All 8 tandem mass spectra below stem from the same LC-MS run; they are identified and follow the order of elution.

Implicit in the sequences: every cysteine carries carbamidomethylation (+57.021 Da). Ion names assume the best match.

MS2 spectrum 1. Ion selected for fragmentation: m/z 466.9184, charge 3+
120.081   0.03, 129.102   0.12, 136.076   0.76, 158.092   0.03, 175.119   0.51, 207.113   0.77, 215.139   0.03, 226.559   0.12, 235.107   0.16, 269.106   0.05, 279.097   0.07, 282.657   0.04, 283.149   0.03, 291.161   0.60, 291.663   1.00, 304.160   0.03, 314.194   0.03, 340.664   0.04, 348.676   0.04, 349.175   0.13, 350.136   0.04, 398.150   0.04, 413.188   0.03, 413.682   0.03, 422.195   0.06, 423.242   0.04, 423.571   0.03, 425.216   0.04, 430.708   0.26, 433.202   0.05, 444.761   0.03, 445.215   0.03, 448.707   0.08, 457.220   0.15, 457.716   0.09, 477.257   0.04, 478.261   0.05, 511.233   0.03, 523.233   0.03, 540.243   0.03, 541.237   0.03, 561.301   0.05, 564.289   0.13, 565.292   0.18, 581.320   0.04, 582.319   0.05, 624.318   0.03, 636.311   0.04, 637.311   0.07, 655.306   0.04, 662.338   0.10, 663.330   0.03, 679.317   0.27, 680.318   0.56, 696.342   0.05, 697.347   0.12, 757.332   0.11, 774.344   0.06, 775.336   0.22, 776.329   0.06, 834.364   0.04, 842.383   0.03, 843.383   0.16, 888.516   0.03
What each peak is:
m/z 158.092: y(1)-NH3
m/z 175.119: y(1)
m/z 269.106: b(2)
m/z 304.160: y(2)
m/z 398.150: b(3)
m/z 433.202: y(3)
m/z 444.761: y(7)²⁺
m/z 511.233: b(4)
m/z 561.301: y(4)
m/z 624.318: b(5)
m/z 662.338: y(5)
m/z 888.516: y(7)
Ranking:
- MHEILLTKEER (0.90)
Explained intensity: 12%
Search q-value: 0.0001
Measured neutral mass: 1397.733 Da

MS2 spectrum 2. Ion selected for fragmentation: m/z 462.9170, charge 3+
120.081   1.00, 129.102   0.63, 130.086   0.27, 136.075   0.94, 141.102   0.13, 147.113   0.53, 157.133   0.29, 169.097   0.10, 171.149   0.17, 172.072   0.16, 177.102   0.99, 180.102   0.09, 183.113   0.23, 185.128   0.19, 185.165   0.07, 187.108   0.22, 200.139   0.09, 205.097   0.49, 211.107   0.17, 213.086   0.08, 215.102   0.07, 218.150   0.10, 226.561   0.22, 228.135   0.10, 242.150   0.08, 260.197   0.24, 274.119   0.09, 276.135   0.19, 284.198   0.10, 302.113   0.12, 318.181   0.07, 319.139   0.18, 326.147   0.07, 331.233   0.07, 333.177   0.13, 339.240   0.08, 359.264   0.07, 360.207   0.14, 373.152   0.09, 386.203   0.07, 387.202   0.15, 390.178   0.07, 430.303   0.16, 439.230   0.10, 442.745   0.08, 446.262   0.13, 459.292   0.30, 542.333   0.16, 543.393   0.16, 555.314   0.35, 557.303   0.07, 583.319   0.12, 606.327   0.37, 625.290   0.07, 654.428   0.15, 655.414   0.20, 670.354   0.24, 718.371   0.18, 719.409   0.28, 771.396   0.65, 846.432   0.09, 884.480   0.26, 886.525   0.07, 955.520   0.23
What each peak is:
m/z 120.081: imm(F)
m/z 129.102: y(1)-H2O
m/z 130.086: y(1)-NH3
m/z 147.113: y(1)
m/z 200.139: a(2)
m/z 211.107: b(2)-NH3
m/z 228.135: b(2)
m/z 276.135: int. GFA
m/z 319.139: int. NGF
m/z 326.147: int. TSH
m/z 333.177: y(3)
m/z 386.203: y(7)²⁺
m/z 390.178: int. NGFA
m/z 439.230: int. ITSH
m/z 442.745: y(8)²⁺
m/z 446.262: y(4)
m/z 583.319: y(5)
m/z 670.354: y(6)
m/z 771.396: y(7)
m/z 884.480: y(8)
m/z 955.520: y(9)
Ranking:
- LNGFAITSHLGEK (0.99)
Explained intensity: 39%
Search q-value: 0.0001
Measured neutral mass: 1385.729 Da
Another precursor seems to contribute: GFLM(+15.99)GALAK/2 at m/z 462.25, with b(2) 205.097, y(2) 218.150, b(3) 318.181, y(3) 331.233, y(5) 459.292, y(6) 606.327, y(7) 719.409

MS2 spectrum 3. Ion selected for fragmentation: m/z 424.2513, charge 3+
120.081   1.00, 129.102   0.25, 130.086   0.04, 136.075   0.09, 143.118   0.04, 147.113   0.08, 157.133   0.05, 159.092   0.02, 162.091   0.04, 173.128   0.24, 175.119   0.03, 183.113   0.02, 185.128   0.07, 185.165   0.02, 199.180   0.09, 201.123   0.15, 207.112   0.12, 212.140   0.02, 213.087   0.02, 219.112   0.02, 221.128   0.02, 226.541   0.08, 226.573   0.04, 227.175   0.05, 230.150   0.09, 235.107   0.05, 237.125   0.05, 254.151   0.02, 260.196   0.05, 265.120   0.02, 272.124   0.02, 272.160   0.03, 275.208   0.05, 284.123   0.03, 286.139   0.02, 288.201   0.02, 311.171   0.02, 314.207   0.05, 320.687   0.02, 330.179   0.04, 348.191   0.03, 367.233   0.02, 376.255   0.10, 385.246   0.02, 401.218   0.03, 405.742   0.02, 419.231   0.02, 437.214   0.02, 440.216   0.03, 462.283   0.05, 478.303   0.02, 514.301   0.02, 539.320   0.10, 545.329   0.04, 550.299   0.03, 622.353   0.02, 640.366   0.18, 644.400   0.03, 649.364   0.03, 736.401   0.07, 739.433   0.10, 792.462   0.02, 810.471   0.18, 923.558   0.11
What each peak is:
m/z 120.081: imm(F)
m/z 129.102: y(1)-H2O
m/z 130.086: y(1)-NH3
m/z 136.075: imm(Y)
m/z 147.113: y(1)
m/z 157.133: int. LA-CO
m/z 185.128: int. LA
m/z 199.180: int. IL-CO
m/z 207.112: a(2)
m/z 212.140: int. TK-H2O
m/z 227.175: int. IL
m/z 230.150: int. TK
m/z 235.107: b(2)
m/z 237.125: int. TY-CO
m/z 254.151: int. AVT-H2O
m/z 265.120: int. TY
m/z 272.160: int. AVT
m/z 275.208: y(2)
m/z 314.207: int. SIL
m/z 320.687: y(5)²⁺
m/z 330.179: b(3)-H2O
m/z 348.191: b(3)
m/z 376.255: y(3)
m/z 385.246: int. SILA
m/z 405.742: y(7)²⁺
m/z 462.283: y(8)²⁺
m/z 514.301: b(5)-H2O
m/z 539.320: y(4)
m/z 622.353: y(5)-H2O
m/z 640.366: y(5)
m/z 739.433: y(6)
m/z 792.462: y(7)-H2O
m/z 810.471: y(7)
m/z 923.558: y(8)
Ranking:
- FSILAVTYTKK (0.99)
Explained intensity: 73%
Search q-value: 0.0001
Measured neutral mass: 1269.732 Da
Another precursor seems to contribute: ISVLFDR/2 at m/z 425.24, with y(1) 175.119, b(2) 201.123, y(3) 437.214, y(4) 550.299, y(5) 649.364, y(6) 736.401

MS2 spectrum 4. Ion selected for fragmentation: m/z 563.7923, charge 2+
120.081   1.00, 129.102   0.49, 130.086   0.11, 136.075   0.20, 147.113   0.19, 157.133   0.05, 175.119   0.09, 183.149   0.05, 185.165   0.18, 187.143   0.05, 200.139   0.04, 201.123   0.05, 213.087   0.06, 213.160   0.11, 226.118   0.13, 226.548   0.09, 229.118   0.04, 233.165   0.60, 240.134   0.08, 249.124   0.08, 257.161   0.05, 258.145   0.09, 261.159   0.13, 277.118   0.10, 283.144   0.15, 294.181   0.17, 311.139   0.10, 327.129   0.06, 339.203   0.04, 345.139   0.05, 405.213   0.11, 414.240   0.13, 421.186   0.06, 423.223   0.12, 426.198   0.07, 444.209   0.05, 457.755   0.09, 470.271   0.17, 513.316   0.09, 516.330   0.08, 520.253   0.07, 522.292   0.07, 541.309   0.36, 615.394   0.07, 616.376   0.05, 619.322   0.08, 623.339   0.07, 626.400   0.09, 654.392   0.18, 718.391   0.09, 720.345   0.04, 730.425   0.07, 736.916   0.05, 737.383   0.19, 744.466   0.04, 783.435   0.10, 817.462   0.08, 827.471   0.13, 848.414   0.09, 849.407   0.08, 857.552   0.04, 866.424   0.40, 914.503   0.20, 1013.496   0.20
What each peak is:
m/z 120.081: imm(F)
m/z 129.102: y(1)-H2O
m/z 130.086: y(1)-NH3
m/z 147.113: y(1)
m/z 201.123: int. TV
m/z 229.118: int. VE
m/z 233.165: a(2)
m/z 249.124: int. FE-CO
m/z 261.159: b(2)
m/z 277.118: int. FE
m/z 294.181: y(2)
m/z 327.129: int. ENT-H2O
m/z 345.139: int. ENT
m/z 405.213: y(3)-H2O
m/z 423.223: y(3)
m/z 444.209: int. ENTV
m/z 522.292: y(4)
m/z 623.339: y(5)
m/z 737.383: y(6)
m/z 848.414: y(7)-H2O
m/z 866.424: y(7)
m/z 1013.496: y(8)
Ranking:
- LFENTVEFK (0.99)
Explained intensity: 52%
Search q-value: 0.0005
Measured neutral mass: 1125.570 Da
Another precursor seems to contribute: FYVVVVGCGK/2 at m/z 564.30, with b(2) 311.139, y(4) 421.186, y(5) 520.253, y(6) 619.322, y(7) 718.391, y(8) 817.462

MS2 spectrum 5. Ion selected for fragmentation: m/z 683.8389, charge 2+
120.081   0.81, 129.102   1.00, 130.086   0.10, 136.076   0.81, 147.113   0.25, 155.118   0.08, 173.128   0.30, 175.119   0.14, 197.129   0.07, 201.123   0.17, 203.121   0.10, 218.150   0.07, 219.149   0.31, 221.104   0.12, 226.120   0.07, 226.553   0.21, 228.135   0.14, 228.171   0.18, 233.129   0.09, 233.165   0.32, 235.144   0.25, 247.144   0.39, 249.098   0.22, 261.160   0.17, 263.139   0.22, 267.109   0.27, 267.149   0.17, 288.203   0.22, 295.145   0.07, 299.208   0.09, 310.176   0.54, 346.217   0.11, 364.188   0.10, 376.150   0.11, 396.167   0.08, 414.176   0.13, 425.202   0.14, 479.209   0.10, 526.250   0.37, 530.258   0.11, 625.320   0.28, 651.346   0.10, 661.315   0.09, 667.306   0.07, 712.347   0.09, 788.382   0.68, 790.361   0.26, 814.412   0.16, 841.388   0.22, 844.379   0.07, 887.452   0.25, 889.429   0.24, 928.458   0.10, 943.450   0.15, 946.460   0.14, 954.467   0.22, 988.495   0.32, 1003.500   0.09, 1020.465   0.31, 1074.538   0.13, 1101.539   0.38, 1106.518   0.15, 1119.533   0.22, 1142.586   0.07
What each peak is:
m/z 120.081: imm(F)
m/z 129.102: y(1)-H2O
m/z 130.086: y(1)-NH3
m/z 136.076: imm(Y)
m/z 147.113: y(1)
m/z 201.123: y(2)-NH3
m/z 218.150: y(2)
m/z 233.165: a(2)
m/z 261.160: b(2)
m/z 651.346: y(6)
m/z 814.412: y(7)
m/z 943.450: y(8)
m/z 1106.518: y(9)
Ranking:
- LFYEYGQFTAK (0.99)
Explained intensity: 30%
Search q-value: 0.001
Measured neutral mass: 1365.663 Da
Another precursor seems to contribute: VKAPYDGAGSLTVYVTDYK/3 at m/z 683.02, with b(2) 228.171, b(3) 299.208, y(2) 310.176, y(3) 425.202, y(4) 526.250, y(5) 625.320, y(6) 788.382, y(7) 887.452, b(10) 946.460, y(8) 988.495

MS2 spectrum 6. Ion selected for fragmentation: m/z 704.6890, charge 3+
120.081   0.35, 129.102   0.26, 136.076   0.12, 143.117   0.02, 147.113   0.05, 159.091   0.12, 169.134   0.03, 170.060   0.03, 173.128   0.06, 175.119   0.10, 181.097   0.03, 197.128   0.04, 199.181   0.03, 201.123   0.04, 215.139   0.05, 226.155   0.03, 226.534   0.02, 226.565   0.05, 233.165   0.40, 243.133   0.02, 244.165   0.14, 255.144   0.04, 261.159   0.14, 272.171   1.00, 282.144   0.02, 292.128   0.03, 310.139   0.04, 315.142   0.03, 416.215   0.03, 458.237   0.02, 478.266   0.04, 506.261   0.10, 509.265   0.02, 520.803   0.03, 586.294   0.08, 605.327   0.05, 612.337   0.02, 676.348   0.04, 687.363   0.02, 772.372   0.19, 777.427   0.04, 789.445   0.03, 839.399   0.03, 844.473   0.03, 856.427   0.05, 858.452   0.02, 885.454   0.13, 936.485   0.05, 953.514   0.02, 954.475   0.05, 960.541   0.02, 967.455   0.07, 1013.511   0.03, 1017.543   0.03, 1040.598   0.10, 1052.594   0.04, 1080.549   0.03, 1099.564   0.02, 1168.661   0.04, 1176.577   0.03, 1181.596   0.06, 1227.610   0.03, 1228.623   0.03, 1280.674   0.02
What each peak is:
m/z 120.081: imm(F)
m/z 136.076: imm(Y)
m/z 159.091: imm(W)
m/z 175.119: y(1)
m/z 233.165: a(2)
m/z 255.144: y(2)-NH3
m/z 261.159: b(2)
m/z 272.171: y(2)
m/z 292.128: int. YQ
m/z 315.142: int. WQ
m/z 416.215: int. ATKD
m/z 458.237: y(4)
m/z 586.294: y(5)
m/z 772.372: y(6)
m/z 789.445: b(7)
m/z 885.454: y(7)
m/z 936.485: b(8)
m/z 1013.511: y(8)
m/z 1176.577: y(9)
m/z 1227.610: b(10)
m/z 1228.623: b(10) 13C
Ranking:
- FIATKDIM(+15.99)YQIWQADPR (0.99)
Explained intensity: 60%
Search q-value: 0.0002
Measured neutral mass: 2111.045 Da

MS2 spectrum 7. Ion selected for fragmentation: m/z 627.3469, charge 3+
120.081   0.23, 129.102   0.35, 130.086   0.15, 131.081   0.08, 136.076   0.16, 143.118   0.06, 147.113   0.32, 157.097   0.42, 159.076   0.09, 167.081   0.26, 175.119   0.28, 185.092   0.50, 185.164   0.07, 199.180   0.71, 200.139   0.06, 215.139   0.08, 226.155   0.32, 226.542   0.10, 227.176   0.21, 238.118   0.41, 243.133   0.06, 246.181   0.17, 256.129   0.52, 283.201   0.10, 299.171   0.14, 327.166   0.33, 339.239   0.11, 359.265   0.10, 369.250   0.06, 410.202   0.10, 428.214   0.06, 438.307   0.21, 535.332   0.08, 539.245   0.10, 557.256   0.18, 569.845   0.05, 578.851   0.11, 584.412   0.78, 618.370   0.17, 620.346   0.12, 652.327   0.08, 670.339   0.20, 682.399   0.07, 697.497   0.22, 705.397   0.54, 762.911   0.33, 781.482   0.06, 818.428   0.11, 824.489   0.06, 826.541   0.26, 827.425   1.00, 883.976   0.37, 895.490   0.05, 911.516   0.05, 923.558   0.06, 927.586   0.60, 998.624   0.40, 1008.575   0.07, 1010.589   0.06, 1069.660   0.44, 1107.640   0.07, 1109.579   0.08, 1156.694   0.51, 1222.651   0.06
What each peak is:
m/z 136.076: imm(Y)
m/z 175.119: y(1)
m/z 199.180: a(2)
m/z 227.176: b(2)
m/z 620.346: y(9)²⁺
m/z 705.397: y(11)²⁺
m/z 762.911: y(12)²⁺
m/z 818.428: y(13)-H2O²⁺
m/z 827.425: y(13)²⁺
m/z 883.976: y(14)²⁺
m/z 1109.579: y(8)-NH3
m/z 1222.651: y(9)-NH3
Ranking:
- LLEDGILYREYNIIR (0.90)
Explained intensity: 28%
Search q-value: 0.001
Measured neutral mass: 1879.019 Da

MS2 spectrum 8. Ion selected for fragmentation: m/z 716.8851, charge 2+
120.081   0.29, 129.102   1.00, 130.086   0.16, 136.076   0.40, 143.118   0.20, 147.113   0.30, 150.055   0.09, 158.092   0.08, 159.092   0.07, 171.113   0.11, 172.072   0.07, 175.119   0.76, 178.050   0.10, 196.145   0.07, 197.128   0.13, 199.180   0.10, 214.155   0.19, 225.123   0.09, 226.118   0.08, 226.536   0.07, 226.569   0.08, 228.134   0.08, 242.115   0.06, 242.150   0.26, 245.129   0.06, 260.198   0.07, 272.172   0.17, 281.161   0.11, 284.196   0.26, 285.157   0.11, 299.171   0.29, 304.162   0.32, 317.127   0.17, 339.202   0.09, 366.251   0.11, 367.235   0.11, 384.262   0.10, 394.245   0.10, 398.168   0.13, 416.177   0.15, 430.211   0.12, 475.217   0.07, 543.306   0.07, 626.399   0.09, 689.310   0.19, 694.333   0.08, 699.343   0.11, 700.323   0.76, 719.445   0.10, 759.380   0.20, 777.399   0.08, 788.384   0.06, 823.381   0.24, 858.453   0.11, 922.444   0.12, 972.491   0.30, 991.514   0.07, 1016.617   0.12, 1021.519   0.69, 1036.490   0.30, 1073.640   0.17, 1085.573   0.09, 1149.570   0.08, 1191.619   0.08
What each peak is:
m/z 120.081: imm(F)
m/z 129.102: y(1)-H2O
m/z 130.086: y(1)-NH3
m/z 147.113: y(1)
m/z 214.155: a(2)
m/z 225.123: b(2)-NH3
m/z 242.150: b(2)
m/z 281.161: b(3)-H2O
m/z 299.171: b(3)
m/z 394.245: b(4)-H2O
m/z 475.217: int. PFTE
m/z 689.310: int. PFTEVD
m/z 777.399: y(7)
m/z 1021.519: y(9)
m/z 1191.619: y(11)
Ranking:
- QLGIPFTEVDVSK (0.85)
Explained intensity: 34%
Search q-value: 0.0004
Measured neutral mass: 1431.756 Da
Another precursor seems to contribute: LGLINVELM(+15.99)CVR/2 at m/z 716.89, with b(2) 171.113, y(1) 175.119, b(3) 284.196, y(5) 694.333, y(6) 823.381, y(7) 922.444, y(8) 1036.490, y(9) 1149.570

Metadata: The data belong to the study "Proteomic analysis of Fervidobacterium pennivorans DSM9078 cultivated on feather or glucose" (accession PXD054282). Taxon: Fervidobacterium pennivorans DSM 9078. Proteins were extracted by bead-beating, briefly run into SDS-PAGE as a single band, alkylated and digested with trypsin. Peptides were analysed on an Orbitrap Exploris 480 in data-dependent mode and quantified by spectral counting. Sample details: strain: DSM 9078; genome: CP003260. The proteins were cleaved with trypsin. Measurements were performed with Orbitrap Exploris 480 as the instrument.